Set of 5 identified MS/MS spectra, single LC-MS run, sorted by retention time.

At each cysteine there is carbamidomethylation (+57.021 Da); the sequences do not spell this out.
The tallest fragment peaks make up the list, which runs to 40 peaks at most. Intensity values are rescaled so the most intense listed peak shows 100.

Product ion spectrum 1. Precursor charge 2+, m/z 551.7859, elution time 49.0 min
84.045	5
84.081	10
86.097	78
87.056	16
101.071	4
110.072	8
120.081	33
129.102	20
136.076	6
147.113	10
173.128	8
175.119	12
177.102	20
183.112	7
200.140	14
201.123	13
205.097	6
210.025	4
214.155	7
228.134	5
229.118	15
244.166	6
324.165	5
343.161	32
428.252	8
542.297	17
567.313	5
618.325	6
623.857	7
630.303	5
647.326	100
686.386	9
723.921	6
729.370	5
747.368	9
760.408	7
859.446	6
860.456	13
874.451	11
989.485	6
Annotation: 86.097 -> immonium L/I, 87.056 -> immonium N, 120.081 -> immonium F, 175.119 -> y1, 200.140 -> int. NL-CO, 201.123 -> a2, 228.134 -> int. NL, 229.118 -> b2, 324.165 -> y5(2+), 343.161 -> b3, 630.303 -> y5-NH3, 647.326 -> y5, 760.408 -> y6, 874.451 -> y7, 989.485 -> y8
Peptide call: LDNLPNFNR (prob. 0.99)

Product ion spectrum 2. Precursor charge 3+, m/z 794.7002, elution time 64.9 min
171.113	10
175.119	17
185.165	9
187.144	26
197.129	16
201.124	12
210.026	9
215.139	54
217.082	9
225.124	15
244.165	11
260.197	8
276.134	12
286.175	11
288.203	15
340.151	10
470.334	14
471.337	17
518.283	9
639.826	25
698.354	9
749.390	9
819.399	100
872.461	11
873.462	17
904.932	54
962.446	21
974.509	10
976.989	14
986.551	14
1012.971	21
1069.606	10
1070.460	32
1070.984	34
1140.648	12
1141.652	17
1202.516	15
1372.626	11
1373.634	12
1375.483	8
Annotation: 175.119 -> y1, 215.139 -> a2, 217.082 -> int. DT, 225.124 -> b2-H2O, 288.203 -> y2, 340.151 -> b3-H2O, 518.283 -> y8(2+), 639.826 -> y10(2+), 819.399 -> y13(2+), 904.932 -> y15(2+), 962.446 -> y16(2+), 1012.971 -> y17(2+)
Peptide call: ELDTDGNPFDQDIYGREELR (prob. 0.90)

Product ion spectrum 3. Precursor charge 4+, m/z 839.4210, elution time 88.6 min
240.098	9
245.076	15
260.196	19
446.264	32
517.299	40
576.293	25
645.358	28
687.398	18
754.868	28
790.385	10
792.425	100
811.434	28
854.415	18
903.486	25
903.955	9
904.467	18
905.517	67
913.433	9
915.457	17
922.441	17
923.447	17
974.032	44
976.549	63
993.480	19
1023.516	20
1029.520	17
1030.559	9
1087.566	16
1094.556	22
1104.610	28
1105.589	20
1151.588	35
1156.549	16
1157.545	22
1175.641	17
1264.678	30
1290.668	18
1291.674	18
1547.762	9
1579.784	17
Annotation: 245.076 -> int. DE, 260.196 -> y2, 446.264 -> y4, 517.299 -> y5, 576.293 -> b11(2+), 645.358 -> y6, 754.868 -> b14(2+), 790.385 -> b15(2+), 792.425 -> y7, 811.434 -> b7, 854.415 -> b16(2+), 903.955 -> b17(2+), 905.517 -> y8, 976.549 -> y9, 1023.516 -> b9, 1087.566 -> y10-NH3, 1094.556 -> b10, 1104.610 -> y10, 1151.588 -> b11, 1157.545 -> y22-NH3(2+), 1175.641 -> y11, 1264.678 -> b12, 1290.668 -> y12, 1291.674 -> y12 isotope, 1547.762 -> y14, 1579.784 -> b15
Peptide call: LLQANRDPDAGIDEAQVEQDAQALFQAGELK isolated at M+1 (prob. 0.90)

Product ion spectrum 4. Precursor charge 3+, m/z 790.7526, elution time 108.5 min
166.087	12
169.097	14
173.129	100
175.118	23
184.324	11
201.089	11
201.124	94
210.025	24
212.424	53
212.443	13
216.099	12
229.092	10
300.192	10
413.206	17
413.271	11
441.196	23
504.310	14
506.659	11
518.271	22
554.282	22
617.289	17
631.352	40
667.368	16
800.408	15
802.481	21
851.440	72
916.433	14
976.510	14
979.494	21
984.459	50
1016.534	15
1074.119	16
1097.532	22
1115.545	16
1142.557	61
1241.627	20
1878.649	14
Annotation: 173.129 -> a2, 175.118 -> y1, 201.124 -> b2, 300.192 -> b3, 518.271 -> b5, 631.352 -> b6, 851.440 -> y8, 979.494 -> y9, 1016.534 -> b10, 1142.557 -> y10, 1241.627 -> y11
Peptide call: SLVSMLVTQGLVYQGYLAANSR (prob. 0.90)

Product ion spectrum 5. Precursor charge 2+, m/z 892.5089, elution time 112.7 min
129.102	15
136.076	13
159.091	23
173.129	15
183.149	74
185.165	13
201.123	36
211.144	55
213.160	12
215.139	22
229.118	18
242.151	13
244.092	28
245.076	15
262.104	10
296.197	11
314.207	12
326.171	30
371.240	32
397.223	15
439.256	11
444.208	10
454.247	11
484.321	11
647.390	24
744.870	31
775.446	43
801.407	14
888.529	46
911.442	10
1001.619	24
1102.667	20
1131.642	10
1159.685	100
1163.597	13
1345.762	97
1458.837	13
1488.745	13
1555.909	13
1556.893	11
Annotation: 136.076 -> immonium Y, 159.091 -> immonium W, 183.149 -> int. IP-CO, 201.123 -> a2, 211.144 -> int. IP, 215.139 -> y2, 229.118 -> b2, 242.151 -> int. IQ, 326.171 -> b3, 371.240 -> y3, 397.223 -> int. PIW, 439.256 -> b4, 454.247 -> int. PIWG, 484.321 -> y4, 647.390 -> y5, 775.446 -> y6, 888.529 -> y7, 1001.619 -> y8, 1102.667 -> y9, 1159.685 -> y10, 1345.762 -> y11, 1458.837 -> y12, 1555.909 -> y13
Peptide call: DIPIWGTLIQYIRPV (prob. 0.99)

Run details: Taxon: Homo sapiens. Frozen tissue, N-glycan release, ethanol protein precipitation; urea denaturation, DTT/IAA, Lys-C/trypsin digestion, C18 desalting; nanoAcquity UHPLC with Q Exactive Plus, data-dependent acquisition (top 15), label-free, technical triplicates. Fragmentation: HCD.